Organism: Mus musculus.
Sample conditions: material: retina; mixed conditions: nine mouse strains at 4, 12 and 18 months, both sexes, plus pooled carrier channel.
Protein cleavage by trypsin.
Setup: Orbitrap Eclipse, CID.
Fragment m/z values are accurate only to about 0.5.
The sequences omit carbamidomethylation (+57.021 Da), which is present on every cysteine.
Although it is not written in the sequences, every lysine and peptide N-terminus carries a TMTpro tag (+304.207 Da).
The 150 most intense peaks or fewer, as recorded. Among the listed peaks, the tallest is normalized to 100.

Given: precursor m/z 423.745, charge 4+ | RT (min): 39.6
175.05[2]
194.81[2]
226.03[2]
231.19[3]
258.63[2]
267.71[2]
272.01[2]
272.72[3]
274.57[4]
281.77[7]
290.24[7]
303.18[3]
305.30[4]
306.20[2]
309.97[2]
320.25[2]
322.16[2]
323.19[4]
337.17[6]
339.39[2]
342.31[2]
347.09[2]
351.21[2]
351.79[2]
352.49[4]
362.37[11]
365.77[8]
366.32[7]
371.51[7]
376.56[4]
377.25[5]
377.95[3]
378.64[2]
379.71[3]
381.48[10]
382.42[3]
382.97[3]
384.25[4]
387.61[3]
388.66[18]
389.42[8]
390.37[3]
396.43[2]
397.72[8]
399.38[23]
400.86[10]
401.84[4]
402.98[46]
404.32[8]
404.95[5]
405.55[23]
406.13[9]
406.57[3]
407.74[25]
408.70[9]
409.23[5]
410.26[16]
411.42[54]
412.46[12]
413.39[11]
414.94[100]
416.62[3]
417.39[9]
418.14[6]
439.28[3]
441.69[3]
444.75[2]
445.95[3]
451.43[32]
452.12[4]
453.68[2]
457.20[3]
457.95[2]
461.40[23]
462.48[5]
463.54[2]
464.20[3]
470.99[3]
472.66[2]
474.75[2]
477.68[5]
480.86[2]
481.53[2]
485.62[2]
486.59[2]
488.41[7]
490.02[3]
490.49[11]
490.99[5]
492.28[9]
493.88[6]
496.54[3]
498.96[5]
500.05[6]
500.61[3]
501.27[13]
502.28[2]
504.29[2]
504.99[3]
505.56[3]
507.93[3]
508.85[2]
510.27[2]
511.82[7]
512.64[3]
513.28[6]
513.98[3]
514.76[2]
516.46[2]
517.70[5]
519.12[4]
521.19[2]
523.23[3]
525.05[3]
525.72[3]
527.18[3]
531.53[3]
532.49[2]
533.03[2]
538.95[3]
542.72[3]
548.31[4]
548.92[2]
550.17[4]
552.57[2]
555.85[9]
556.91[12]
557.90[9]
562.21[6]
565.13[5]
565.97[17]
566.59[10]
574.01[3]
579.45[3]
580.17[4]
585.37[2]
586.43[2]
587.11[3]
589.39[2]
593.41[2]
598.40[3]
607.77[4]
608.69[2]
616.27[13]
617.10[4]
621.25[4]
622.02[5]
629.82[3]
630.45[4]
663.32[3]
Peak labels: 451.43 = y1 +K | 501.27 = y6++ | 565.97 = y7++ +E | 616.27 = y8++ +T | 411.42 = y8+++ | 362.37 = b1 +G | 461.40 = b2 +V | 462.48 = b2 iso1
Top hit: GVTEAHVDQK
Reliability: very likely, 95%
Not ruled out: none
Chemical formula: C61[13C]14H124N16[15N]4O23
Calculated monoisotopic mass: 1690.9499 Da
Bond coverage: 5 of 9
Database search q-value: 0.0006